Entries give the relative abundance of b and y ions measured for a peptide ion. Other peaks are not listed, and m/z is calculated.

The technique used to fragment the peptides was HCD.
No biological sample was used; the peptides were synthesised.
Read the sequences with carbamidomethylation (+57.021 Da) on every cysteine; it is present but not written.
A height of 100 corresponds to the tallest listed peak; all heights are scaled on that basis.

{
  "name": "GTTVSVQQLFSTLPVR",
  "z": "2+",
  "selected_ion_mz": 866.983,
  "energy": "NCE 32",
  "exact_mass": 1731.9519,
  "ions": [[159.08,3,"b2"],[175.12,17,"y1"],[260.12,11,"b3"],[274.19,2,"y2"],[359.19,7,"b4"],[371.24,83,"y3"],[446.22,9,"b5"],[484.32,25,"y4"],[545.29,4,"b6"],[585.37,18,"y5"],[672.40,57,"y6"],[801.41,3,"b8"],[819.47,77,"y7"],[914.49,4,"b9"],[932.56,51,"y8"],[1060.61,63,"y9"],[1188.67,100,"y10"],[1287.74,37,"y11"],[1374.77,83,"y12"],[1473.84,6,"y13"],[1574.89,2,"y14"]]
}

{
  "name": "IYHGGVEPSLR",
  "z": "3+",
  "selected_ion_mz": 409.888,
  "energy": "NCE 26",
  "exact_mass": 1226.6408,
  "ions": [[175.12,9,"y1"],[236.65,40,"y4²⁺"],[288.20,5,"y2"],[375.24,24,"y3"],[378.69,2,"b7²⁺"],[414.21,6,"b3"],[471.24,1,"b4"],[472.29,100,"y4"],[476.25,2,"y9²⁺"],[528.26,13,"b5"],[557.79,2,"y10²⁺"],[601.33,4,"y5"],[627.32,29,"b6"],[756.37,8,"b7"],[814.44,2,"y8"]]
}

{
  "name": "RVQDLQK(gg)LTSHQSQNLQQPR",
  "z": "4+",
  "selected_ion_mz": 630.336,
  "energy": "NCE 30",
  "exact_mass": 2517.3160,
  "ions": [[175.12,11,"y1"],[272.17,27,"y2"],[384.24,9,"b3"],[400.23,35,"y3"],[491.78,19,"b7²⁺"],[499.26,100,"b4"],[528.29,95,"y4"],[588.64,14,"b14³⁺"],[612.35,64,"b5"],[618.32,14,"y10²⁺"],[641.37,34,"y5"],[661.83,16,"y11²⁺"],[664.35,13,"b16³⁺"],[674.03,13,"y16³⁺"],[710.89,19,"b11²⁺"],[712.36,46,"y12²⁺"],[740.40,67,"b6"],[755.42,53,"y6"],[768.90,88,"y13²⁺"],[818.43,23,"b13²⁺"],[882.46,22,"b14²⁺"],[883.47,25,"y7"],[889.97,45,"y14²⁺"],[939.48,36,"b15²⁺"],[970.51,34,"y8"],[1098.57,14,"y9"]]
}

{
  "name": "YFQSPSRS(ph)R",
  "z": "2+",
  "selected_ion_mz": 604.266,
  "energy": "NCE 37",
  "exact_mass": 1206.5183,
  "ions": [[175.12,53,"y1"],[311.14,100,"b2"],[439.20,38,"b3"],[526.23,14,"b4"],[682.30,26,"y5"],[769.34,23,"y6"],[897.39,21,"y7"]]
}